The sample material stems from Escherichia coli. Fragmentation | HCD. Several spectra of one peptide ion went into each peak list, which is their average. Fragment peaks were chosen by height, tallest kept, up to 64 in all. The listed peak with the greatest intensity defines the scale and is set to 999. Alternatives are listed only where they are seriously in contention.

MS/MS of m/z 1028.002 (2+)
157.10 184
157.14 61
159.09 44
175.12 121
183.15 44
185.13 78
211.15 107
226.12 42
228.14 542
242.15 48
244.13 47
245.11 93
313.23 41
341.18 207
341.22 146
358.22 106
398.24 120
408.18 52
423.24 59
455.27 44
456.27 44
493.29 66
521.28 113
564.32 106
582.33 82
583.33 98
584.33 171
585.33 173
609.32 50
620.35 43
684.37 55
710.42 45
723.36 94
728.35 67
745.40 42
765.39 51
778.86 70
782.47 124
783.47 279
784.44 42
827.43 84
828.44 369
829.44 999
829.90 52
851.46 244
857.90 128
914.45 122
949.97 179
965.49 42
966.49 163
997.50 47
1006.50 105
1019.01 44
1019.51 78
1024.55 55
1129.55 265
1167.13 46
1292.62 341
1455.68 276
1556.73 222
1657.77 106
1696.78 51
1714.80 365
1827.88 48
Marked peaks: b(1) at 157.10, AL-CO internal at 157.14, imm(W) at 159.09, y(1) at 175.12, AL internal at 185.13, b(2) at 228.14, ALG internal at 242.15, DK internal at 244.13, a(3) at 313.23, b(3) at 341.22, b(4) at 398.24, y(3) at 423.24, b(6)-H2O at 582.33, y(4) at 609.32, y(5) at 723.36, y(10)²⁺ at 728.35, b(7)-H2O at 745.40, y(11)²⁺ at 778.86, y(6) at 851.46, y(13)²⁺ at 857.90, y(14)²⁺ at 914.45, y(15)²⁺ at 949.97, y(7) at 966.49, p-H2O²⁺ at 1019.01, p-NH3²⁺ at 1019.51, y(8) at 1129.55, y(9) at 1292.62, y(10) at 1455.68, y(11) at 1556.73, y(12) at 1657.77, y(13)-H2O at 1696.78, y(13) at 1714.80, y(14) at 1827.88
Possible identities:
1. (carb)-IALGTTYYYDKNWTFR	very high, 99%
Formula: C97H135N23O27
Calculated monoisotopic mass: 2053.9898 Da
Explained intensity: 54%
Order not fixed by the main ion series: T14-F15